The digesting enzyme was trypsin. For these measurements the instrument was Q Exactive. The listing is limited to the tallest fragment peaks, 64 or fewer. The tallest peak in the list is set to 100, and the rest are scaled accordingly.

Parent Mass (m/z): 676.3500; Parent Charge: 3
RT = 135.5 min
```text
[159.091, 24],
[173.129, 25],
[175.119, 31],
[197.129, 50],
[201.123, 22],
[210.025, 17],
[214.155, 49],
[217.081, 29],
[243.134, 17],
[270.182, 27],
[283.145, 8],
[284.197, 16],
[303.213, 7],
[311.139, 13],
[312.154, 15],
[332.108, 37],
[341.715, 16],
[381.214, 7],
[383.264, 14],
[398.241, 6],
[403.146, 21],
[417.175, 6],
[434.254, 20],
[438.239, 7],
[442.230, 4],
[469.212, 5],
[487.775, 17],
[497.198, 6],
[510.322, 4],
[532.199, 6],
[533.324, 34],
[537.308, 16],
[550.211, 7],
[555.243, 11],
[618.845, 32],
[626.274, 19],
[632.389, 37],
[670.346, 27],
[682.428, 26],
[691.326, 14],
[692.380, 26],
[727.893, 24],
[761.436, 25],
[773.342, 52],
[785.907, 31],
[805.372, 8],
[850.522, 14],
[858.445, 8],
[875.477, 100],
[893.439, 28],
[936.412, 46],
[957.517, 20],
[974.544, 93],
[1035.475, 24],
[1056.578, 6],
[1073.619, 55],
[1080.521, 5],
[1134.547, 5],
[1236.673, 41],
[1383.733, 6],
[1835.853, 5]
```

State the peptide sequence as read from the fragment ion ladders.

With a charge of 3+, the precursor at m/z 676.3500 amounts to 2026.028 Da as a neutral molecule.

y ions in order from the C-terminus, measured from water plus a proton (19.018):
y1 175.119: +156.101 = R
y2 303.213: +128.094 = K
y3 434.254: +131.041 = M
y4 533.324: +99.070 = V
y5 632.389: +99.065 = V
y6 761.436: +129.047 = E
y7 875.477: +114.041 = N
y8 974.544: +99.067 = V
y9 1073.619: +99.075 = V
y10 1236.673: +163.054 = Y
y11 1383.733: +147.060 = F
The gap from the last y ion to the whole peptide (MH+) is 643.30, which corresponds to a gap that this step does not resolve

Partial sequence: {643.30}FYVVNEVVMKR.

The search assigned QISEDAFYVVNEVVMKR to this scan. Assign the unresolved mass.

643.30 = QISEDA (calculated 643.281)
The peptide's calculated mass is 2026.019 Da.

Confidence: 99%
Peak identities: {"173.13": "int IS-CO", "175.12": "y1", "201.12": "int IS", "214.16": "a2", "217.08": "int SE", "283.15": "int FY-CO", "303.21": "y2", "311.14": "int FY", "312.15": "b3-NH3", "332.11": "int SED", "381.21": "y6(2+)", "403.15": "int SEDA", "434.25": "y3", "438.24": "y7(2+)", "442.23": "int VVNE", "487.78": "y8(2+)", "533.32": "y4", "537.31": "y9(2+)", "555.24": "b5-H2O", "618.85": "y10(2+)", "626.27": "b6-H2O", "632.39": "y5", "670.35": "parent-H2O(3+)", "692.38": "y11(2+)", "727.89": "y12(2+)", "761.44": "y6", "773.34": "b7-H2O", "858.45": "y7-NH3", "875.48": "y7", "893.44": "y15(2+)", "936.41": "b8-H2O", "957.52": "y8-NH3", "974.54": "y8", "1035.48": "b9-H2O", "1056.58": "y9-NH3", "1073.62": "y9", "1134.55": "b10-H2O", "1236.67": "y10", "1383.73": "y11", "1835.85": "b16-NH3"}